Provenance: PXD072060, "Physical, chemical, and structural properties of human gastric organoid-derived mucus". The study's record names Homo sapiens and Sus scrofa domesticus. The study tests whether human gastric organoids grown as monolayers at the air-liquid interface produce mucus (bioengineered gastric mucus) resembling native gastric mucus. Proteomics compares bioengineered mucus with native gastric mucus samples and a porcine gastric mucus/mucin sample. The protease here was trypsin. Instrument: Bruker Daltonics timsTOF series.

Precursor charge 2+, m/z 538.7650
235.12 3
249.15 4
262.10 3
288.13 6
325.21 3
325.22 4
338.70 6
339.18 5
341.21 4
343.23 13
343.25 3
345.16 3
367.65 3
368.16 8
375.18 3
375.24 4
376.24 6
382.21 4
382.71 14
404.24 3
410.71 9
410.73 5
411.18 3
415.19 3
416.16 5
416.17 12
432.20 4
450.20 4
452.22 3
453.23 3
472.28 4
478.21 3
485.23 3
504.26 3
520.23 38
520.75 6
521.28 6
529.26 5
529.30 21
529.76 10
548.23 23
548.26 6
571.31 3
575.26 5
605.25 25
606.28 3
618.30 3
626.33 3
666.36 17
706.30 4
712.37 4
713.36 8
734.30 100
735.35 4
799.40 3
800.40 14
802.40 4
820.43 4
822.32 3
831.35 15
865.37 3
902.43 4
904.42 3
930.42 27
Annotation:
343.23 y3+
472.28 y4+
529.30 y5+
666.36 y6+
382.21 y7++
820.43 y8+
410.71 y8++
548.23 b5+
605.25 b6+
734.30 b7+
367.65 b7++
831.35 b8+
416.17 b8++
930.42 b9+
325.22 y3-H2O+
520.23 a5+
529.76 prec-H2O++
235.12 int(PH)
Shortlist:
1) C(pyrocam)LGPHGEPVK 75%
2) something unlisted 25%